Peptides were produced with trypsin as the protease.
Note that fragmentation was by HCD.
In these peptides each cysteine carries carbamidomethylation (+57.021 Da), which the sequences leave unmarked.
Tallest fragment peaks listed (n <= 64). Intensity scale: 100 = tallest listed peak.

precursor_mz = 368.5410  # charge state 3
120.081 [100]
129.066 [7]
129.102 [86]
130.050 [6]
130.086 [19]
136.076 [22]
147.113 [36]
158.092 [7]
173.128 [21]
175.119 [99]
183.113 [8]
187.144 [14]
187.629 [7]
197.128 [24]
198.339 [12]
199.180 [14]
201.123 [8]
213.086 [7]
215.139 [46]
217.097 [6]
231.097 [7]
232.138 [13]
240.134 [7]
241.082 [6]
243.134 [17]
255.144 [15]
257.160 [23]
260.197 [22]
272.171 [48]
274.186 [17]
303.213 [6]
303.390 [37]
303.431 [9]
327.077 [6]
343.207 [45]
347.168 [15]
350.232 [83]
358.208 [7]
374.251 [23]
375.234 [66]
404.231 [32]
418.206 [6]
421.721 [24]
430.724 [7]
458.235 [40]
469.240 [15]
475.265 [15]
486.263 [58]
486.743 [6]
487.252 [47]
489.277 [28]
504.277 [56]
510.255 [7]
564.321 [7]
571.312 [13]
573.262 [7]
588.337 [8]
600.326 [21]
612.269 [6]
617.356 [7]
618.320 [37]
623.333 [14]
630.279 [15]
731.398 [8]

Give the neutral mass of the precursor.
Using (m/z − 1.00728) × 3, the mass is 1102.601 Da.

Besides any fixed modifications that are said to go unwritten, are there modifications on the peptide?
No modifications to list.

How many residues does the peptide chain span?
A total of 9 residues.

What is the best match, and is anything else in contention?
{"KQTEIETVR": "99%"}

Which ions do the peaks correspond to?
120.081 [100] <b2-H2O²⁺>
129.066 [7] <none>
129.102 [86] <none>
130.050 [6] <none>
130.086 [19] <none>
136.076 [22] <none>
147.113 [36] <none>
158.092 [7] <y1-NH3>
173.128 [21] <none>
175.119 [99] <y1>
183.113 [8] <none>
187.144 [14] <none>
187.629 [7] <none>
197.128 [24] <none>
198.339 [12] <none>
199.180 [14] <none>
201.123 [8] <none>
213.086 [7] <none>
215.139 [46] <none>
217.097 [6] <none>
231.097 [7] <none>
232.138 [13] <none>
240.134 [7] <b2-NH3>
241.082 [6] <none>
243.134 [17] <none>
255.144 [15] <none>
257.160 [23] <b2>
260.197 [22] <none>
272.171 [48] <none>
274.186 [17] <y2>
303.213 [6] <none>
303.390 [37] <none>
303.431 [9] <none>
327.077 [6] <none>
343.207 [45] <none>
347.168 [15] <none>
350.232 [83] <none>
358.208 [7] <b3>
374.251 [23] <none>
375.234 [66] <y3>
404.231 [32] <none>
418.206 [6] <none>
421.721 [24] <none>
430.724 [7] <none>
458.235 [40] <none>
469.240 [15] <b4-H2O>
475.265 [15] <none>
486.263 [58] <y4-H2O>
486.743 [6] <none>
487.252 [47] <b4>
489.277 [28] <none>
504.277 [56] <y4>
510.255 [7] <none>
564.321 [7] <none>
571.312 [13] <none>
573.262 [7] <none>
588.337 [8] <none>
600.326 [21] <none>
612.269 [6] <none>
617.356 [7] <y5>
618.320 [37] <none>
623.333 [14] <none>
630.279 [15] <none>
731.398 [8] <none>

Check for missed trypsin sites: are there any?
1, after K1.